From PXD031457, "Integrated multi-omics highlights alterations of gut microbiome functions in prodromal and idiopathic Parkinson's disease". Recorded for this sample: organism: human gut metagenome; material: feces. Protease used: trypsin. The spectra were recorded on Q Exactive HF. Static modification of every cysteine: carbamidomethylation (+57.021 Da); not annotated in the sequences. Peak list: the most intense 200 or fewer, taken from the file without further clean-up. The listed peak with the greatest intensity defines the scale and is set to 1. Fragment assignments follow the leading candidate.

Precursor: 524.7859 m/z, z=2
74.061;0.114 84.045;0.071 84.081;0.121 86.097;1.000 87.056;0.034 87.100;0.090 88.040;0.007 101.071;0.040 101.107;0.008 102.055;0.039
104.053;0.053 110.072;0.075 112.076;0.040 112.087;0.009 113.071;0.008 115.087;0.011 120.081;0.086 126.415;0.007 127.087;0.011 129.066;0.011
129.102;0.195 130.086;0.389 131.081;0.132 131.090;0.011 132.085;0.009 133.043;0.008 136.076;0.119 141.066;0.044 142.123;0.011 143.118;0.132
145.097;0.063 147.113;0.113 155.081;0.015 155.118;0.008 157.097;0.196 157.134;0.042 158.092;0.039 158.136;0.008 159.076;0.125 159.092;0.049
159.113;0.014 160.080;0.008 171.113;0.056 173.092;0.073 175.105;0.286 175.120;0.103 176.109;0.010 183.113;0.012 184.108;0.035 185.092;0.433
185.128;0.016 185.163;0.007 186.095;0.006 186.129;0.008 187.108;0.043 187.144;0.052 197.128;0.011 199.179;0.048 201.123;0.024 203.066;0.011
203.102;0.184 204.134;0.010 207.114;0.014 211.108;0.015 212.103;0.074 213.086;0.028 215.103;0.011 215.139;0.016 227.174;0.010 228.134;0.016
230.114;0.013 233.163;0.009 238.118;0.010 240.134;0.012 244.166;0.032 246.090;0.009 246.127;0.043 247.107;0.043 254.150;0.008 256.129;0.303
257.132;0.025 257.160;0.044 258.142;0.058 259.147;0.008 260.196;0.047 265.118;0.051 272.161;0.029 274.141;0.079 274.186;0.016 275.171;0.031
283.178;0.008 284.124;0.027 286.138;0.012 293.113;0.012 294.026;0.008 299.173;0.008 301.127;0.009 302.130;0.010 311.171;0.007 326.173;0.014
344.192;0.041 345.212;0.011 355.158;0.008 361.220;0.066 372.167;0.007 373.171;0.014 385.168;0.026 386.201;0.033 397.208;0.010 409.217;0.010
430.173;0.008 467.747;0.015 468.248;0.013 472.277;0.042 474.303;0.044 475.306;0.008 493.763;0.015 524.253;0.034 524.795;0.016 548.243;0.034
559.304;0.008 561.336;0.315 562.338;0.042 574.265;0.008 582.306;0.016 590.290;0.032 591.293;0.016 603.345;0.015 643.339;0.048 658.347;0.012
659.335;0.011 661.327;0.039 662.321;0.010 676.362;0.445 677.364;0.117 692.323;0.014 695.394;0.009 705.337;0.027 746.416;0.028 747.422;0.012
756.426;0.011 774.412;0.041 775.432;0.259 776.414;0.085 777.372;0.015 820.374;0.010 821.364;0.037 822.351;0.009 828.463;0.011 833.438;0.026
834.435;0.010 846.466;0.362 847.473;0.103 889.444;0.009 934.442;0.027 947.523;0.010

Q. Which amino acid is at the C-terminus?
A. R, that is, arginine.

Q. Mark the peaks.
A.
a1	74.061
imm(L/I)	86.097
imm(L/I) isotope	87.100
imm(D)	88.040
imm(R-NH3)	112.087
AV-CO internal	143.118
TA-CO internal	145.097
TA-H2O internal	155.081
y1-NH3	158.092
SV-CO internal	159.113
AV internal	171.113
TA internal	173.092
a2	175.105
y1	175.120
a2 isotope	176.109
SI-H2O internal	183.113
b2-H2O	185.092
b2-H2O isotope	186.095
SV internal	187.108
SI internal	201.123
DS internal	203.066
b2	203.102
VD internal	215.103
TAV-H2O internal	254.150
b3-H2O	256.129
b3-H2O isotope	257.132
y2-NH3	257.160
TAV internal	272.161
b3	274.141
y2	274.186
AVD internal	286.138
y3-NH3	344.192
y3	361.220
AVDS internal	373.171
y4	474.303
y4 isotope	475.306
y5	561.336
y5 isotope	562.338
y6-H2O	658.347
y6-NH3	659.335
y6	676.362
y6 isotope	677.364
y7	775.432
y8-H2O	828.463
y8	846.466
y8 isotope	847.473
y9	947.523

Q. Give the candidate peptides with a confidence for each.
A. TTAVDSISVR
Probability correct: 99%

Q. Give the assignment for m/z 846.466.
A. The ion observed at m/z 846.466 is y8. It represents the last 8 residues (AVDSISVR), charge 1+.

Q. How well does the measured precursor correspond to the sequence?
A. Expected m/z 524.7853; deviation +1.2 ppm.

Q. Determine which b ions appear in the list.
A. b2 and b3.